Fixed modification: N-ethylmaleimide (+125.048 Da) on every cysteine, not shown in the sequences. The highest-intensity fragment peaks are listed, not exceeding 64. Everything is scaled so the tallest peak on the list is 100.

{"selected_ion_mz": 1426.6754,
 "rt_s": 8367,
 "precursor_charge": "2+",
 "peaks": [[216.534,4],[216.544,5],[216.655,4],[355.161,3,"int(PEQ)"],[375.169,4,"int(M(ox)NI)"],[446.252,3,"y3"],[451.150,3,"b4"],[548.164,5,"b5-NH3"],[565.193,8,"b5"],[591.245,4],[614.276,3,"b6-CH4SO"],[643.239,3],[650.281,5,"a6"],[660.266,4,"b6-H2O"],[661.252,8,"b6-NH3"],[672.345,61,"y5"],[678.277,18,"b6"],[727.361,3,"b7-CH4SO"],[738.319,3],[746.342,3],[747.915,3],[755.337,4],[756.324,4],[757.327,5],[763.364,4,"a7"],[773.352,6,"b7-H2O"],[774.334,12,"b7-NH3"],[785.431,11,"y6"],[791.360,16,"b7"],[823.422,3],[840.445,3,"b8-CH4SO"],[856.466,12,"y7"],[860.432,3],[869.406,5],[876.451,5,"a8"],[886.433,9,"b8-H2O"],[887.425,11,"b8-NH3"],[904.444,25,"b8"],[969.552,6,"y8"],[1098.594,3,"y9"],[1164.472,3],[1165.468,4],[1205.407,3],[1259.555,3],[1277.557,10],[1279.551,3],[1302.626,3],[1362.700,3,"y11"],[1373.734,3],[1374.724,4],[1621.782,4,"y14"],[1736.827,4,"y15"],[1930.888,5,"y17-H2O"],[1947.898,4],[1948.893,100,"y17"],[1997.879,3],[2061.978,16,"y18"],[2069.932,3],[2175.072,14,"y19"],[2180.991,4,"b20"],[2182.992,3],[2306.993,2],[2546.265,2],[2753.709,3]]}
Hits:
  SSEM(ox)NILLPDDSGDYTELALPEQYK(+8): 0.99
Share of listed intensity explained: 79%
Cleavages seen: 14 of 24
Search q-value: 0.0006
Species: Drosophila melanogaster

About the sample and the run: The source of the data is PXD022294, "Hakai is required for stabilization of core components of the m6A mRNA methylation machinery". Species: Drosophila melanogaster. Sample conditions: strain: S2R+; material: cells; silac mix: Hakai knockdown (heavy) vs lacZ control knockdown (light), forward. Digested with trypsin. Instrument: Q Exactive Plus, HCD.